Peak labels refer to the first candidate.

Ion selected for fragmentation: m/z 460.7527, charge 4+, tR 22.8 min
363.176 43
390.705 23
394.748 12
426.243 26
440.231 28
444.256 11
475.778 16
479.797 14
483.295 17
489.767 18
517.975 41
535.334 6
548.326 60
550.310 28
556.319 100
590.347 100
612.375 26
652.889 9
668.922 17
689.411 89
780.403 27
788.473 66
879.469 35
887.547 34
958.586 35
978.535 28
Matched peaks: 363.18 y3; 590.35 y5; 689.41 y6; 788.47 y7; 394.75 y7 2+; 887.55 y8; 958.59 y9; 479.80 y9 2+; 548.33 y10 2+; 612.38 y11 2+; 668.92 y12 2+; 517.98 y14 3+; 556.32 y15 3+
Plausible peptides:
1) [Acetyl]-MDSQIKHAVVVKVMGR [high, 90%]
2) MDSQIK[Acetyl]HAVVVKVMGR [very low, 10%]
Modified residues: acetylation on the N-terminus
Error: -2.3 ppm
Explained intensity: 70%

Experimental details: Species sampled: Arabidopsis thaliana. Digest: trypsin. Measured on Q Exactive.